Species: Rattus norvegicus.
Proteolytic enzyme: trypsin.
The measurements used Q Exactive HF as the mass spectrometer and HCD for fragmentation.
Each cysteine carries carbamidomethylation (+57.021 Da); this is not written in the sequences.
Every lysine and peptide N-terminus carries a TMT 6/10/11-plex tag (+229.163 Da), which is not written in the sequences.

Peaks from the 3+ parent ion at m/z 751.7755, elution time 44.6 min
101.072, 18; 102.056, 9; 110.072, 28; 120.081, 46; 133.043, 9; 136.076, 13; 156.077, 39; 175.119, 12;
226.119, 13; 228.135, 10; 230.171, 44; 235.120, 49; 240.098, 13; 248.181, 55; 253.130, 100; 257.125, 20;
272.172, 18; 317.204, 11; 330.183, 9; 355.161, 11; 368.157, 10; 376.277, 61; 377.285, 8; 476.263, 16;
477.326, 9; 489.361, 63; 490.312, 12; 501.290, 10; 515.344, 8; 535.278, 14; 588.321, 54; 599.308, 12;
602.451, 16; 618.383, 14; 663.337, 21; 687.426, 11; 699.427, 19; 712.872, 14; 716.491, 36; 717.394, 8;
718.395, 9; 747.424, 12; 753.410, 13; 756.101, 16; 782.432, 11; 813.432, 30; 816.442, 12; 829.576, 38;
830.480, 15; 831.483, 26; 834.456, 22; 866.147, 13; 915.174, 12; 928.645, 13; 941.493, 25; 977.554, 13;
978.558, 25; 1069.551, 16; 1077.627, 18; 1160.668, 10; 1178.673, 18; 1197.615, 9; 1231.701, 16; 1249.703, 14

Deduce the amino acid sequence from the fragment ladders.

Precursor at m/z 751.7755 and 3+, hence neutral mass 2252.305 Da.

y series, read from the C-terminus, beginning at water plus a proton (19.018):
y1 376.277: +357.259 = K(+229.16)
y2 489.361: +113.084 = L/I
y3 602.451: +113.090 = L/I
y4 716.491: +114.040 = N
y5 829.576: +113.085 = L/I
y6 928.645: +99.069 = V
Last y -> MH+ (whole peptide): 1324.67 = an unresolved gap

Here is the b series, read from the N-terminus and starting from a proton (1.007):
b1 317.204: +316.197 = S with the terminal +229.16
b3 501.290: +184.086 = tentatively P + S, order unknown
b4 588.321: +87.031 = S
b6 813.432: +225.111 = tentatively P + Q, order unknown
b7 941.493: +128.061 = Q
b8 1069.551: +128.058 = Q
b9 1197.615: +128.064 = Q

Across the two ladders, b 1197.615 to the complement of y 928.645: 128.06 = Q

Together the steps give S[gap 184.086]S[gap 225.111]QQQQVLNLLK, with each open stretch written as its mass. Mass does not tell L from I, so L stands for either.

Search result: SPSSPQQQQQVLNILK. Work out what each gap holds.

184.086 Da is PS, whose residues add up to 184.085.
225.111 Da is PQ, whose residues add up to 225.111.
Calculated mass 2252.289 Da; observed 2252.305 Da.

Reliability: near certain
What each peak is: [(376.28, "y1+"), (489.36, "y2+"), (602.45, "y3+"), (716.49, "y4+"), (829.58, "y5+"), (928.65, "y6+"), (317.20, "b1+"), (501.29, "b3+"), (588.32, "b4+"), (813.43, "b6+"), (941.49, "b7+"), (1069.55, "b8+"), (1197.62, "b9+"), (101.07, "Q immonium"), (230.17, "intact tag")]